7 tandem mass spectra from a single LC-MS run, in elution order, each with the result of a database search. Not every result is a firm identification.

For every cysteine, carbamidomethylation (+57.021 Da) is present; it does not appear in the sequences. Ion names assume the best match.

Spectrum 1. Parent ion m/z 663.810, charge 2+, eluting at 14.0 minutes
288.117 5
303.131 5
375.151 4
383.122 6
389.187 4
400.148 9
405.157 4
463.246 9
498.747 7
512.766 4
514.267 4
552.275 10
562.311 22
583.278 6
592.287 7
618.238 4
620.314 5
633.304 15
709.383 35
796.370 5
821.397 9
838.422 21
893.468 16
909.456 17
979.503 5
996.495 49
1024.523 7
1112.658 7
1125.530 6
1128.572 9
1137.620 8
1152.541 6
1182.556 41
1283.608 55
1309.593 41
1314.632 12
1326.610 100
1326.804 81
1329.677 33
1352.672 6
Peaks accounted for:
m/z 463.246: y3 +CKR
m/z 562.311: y4 +V
m/z 709.383: y5 +F
m/z 838.422: y6 +E
m/z 909.456: y7 +A
m/z 996.495: y8 +S
m/z 498.747: y8(2+)
m/z 1125.530: y9 +E
m/z 1182.556: y10 +G
m/z 618.238: b6
m/z 821.397: y6-NH3
m/z 583.278: y10-NH3(2+)
m/z 400.148: b4-H2O
m/z 303.131: a3
m/z 1326.610: p
m/z 288.117: int ESA
Match: [+43.0058]-TGESAEFVCKR
Confidence: leaning, 80%

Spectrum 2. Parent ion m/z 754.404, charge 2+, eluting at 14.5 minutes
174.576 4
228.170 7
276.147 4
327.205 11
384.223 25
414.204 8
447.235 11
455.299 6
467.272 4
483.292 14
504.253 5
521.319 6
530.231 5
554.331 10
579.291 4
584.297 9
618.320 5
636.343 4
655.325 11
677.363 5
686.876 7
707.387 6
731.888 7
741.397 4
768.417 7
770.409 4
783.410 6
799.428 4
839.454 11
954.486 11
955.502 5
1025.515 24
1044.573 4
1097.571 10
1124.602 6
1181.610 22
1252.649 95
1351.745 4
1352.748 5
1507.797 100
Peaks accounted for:
m/z 839.454: y6
m/z 954.486: y7 +N[+0.9840]
m/z 1124.602: y9 +GL
m/z 1181.610: y10 +G
m/z 327.205: b3 +INV
m/z 384.223: b4 +G
m/z 554.331: b6 +GL
m/z 1507.797: p
Match: INVGGLN[+0.9840]HEVLWR
Confidence: tentative, 40%

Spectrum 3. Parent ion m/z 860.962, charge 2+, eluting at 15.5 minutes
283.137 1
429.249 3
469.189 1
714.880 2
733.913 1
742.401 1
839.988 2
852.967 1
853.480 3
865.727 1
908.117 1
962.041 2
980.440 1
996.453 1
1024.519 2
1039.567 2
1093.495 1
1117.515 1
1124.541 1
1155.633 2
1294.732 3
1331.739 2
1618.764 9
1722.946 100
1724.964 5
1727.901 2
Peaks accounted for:
m/z 996.453: b7
m/z 1124.541: b8 +K
Match: YLNWYQQKPGKAPK
Confidence: tentative, 40%

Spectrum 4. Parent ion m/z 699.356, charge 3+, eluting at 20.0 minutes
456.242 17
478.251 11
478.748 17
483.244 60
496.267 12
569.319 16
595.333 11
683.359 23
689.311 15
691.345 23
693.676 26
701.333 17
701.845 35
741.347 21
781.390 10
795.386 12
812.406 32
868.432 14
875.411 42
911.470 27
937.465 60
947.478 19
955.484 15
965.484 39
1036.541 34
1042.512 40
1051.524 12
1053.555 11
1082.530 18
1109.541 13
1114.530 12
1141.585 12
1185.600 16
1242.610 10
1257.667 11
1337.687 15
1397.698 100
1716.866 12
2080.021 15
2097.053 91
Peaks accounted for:
m/z 937.465: y8
m/z 1109.541: y10 +AT
m/z 689.311: b6
m/z 1141.585: b11-H2O
m/z 693.676: p-NH3(3+)
Match: PEFTVDLKGATIEM[+15.9949]ASKDK
Confidence: doubtful, 25%
Other candidates: GYHHFVLM[+15.9949]KEGEHQLPR via the M+2 peak - doubtful, 20%
Another sequence also explains some of the peaks.

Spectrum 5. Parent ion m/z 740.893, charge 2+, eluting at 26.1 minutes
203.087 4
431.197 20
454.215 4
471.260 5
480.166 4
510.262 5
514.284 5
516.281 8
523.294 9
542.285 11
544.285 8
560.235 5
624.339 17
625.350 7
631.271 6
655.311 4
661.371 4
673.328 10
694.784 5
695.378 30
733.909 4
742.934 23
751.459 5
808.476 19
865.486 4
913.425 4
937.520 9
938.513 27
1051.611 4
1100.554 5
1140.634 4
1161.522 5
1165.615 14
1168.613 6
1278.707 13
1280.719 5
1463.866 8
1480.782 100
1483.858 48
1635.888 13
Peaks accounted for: none made
Match: not identified

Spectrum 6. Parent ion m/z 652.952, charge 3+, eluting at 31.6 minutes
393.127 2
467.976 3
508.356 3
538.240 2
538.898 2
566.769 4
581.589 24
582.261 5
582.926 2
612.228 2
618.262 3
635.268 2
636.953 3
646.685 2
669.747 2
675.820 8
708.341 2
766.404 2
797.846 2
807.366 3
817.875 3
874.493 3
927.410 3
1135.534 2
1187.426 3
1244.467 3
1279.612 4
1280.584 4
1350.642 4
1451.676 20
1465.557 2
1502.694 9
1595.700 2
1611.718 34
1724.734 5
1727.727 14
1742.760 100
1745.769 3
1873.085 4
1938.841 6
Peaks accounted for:
m/z 766.404: y6
m/z 566.769: y9(2+) +HDN
m/z 1279.612: y10 +F
m/z 1350.642: y11 +A
m/z 675.820: y11(2+)
m/z 1451.676: y12 +T
m/z 1611.718: y13 +C
m/z 1742.760: y14 +M
m/z 581.589: y14(3+)
m/z 797.846: y13-NH3(2+)
m/z 1724.734: y14-H2O
m/z 393.127: int MCT
Match: DVMCTAFHDNEETFLK
Confidence: fairly confident, 90%
Formula: C84H125N21O29S2
Calculated monoisotopic mass: 1955.8393 Da
Bonds covered: 7 of 15
Organism: Homo sapiens

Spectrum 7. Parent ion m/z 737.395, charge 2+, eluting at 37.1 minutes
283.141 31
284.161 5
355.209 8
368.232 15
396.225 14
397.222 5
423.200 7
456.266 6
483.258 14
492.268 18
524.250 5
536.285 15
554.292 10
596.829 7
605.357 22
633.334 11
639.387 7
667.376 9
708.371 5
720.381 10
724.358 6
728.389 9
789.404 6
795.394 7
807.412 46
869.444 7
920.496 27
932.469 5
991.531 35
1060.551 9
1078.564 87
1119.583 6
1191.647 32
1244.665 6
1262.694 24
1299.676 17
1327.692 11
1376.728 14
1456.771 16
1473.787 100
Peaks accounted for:
m/z 355.209: y3 +AHK
m/z 492.268: y4 +H
m/z 605.357: y5 +L
m/z 720.381: y6 +D
m/z 807.412: y7 +S
m/z 920.496: y8 +L
m/z 991.531: y9 +A
m/z 1078.564: y10 +S
m/z 1191.647: y11 +L
m/z 1262.694: y12 +A
m/z 1376.728: y13 +N
m/z 283.141: b3 +PNA
m/z 396.225: b4 +L
m/z 483.258: b5 +S
m/z 554.292: b6 +A
m/z 667.376: b7 +L
m/z 869.444: b9 +SD
m/z 1119.583: b11 +LH
m/z 1327.692: b13 +AH
m/z 789.404: y7-H2O
m/z 1060.551: y10-H2O
m/z 1244.665: y12-H2O
m/z 536.285: b6-H2O
m/z 368.232: a4
m/z 639.387: a7
m/z 1299.676: a13
m/z 728.389: p-H2O(2+)
m/z 1473.787: p
Match: PNALSALSDLHAHK
Confidence: confident, 99%
Formula: C64H104N20O20
Calculated monoisotopic mass: 1472.7736 Da
Bonds covered: 12 of 13
Organism: Homo sapiens

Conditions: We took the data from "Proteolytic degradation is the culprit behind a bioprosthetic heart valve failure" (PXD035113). Origin (species): Homo sapiens. Digested with trypsin. Instrument: maXis.